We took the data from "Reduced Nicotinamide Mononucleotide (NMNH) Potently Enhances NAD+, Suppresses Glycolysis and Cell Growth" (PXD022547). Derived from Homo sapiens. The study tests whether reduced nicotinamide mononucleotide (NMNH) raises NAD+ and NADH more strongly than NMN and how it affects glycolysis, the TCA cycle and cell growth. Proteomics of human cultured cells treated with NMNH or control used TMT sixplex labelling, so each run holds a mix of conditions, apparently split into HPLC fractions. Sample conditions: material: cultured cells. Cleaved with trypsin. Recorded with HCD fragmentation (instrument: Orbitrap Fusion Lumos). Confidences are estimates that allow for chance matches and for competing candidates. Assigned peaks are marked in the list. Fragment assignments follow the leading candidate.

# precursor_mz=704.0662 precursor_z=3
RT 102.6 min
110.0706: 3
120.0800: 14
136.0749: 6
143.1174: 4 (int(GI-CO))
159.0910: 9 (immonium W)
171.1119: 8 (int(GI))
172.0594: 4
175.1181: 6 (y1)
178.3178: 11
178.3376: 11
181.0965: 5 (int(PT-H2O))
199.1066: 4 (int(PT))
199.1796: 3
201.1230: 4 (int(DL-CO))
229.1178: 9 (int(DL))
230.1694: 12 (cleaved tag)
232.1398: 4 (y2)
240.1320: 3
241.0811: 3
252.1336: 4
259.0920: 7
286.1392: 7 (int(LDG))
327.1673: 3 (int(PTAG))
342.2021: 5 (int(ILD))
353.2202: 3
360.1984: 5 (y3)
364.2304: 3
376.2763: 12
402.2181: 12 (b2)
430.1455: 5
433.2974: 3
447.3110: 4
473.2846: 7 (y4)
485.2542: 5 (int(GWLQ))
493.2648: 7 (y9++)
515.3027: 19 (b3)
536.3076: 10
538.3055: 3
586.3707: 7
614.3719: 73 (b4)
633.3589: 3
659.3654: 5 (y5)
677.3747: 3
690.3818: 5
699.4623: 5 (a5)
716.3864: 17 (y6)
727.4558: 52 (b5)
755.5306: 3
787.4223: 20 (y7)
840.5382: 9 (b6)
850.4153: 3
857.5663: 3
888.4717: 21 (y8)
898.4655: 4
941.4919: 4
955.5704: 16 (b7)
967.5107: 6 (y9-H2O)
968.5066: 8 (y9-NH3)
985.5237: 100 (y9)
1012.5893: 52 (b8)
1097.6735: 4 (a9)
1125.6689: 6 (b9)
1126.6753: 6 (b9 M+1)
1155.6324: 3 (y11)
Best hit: [TMT6plex]-GDLVILDGIPTAGWLQGR
Confidence in the match: 99%
Mods: a TMT 6/10/11-plex tag on the N-terminus
Molecular formula: C93[13C]4H157N24[15N]O27
Calculated mass: 2109.1785 Da
Intensity explained: 79%
Backbone bonds with an ion: 16 of 17
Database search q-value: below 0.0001
Measured neutral mass: 2109.177 Da
Order not shown by the fragments: G1-D2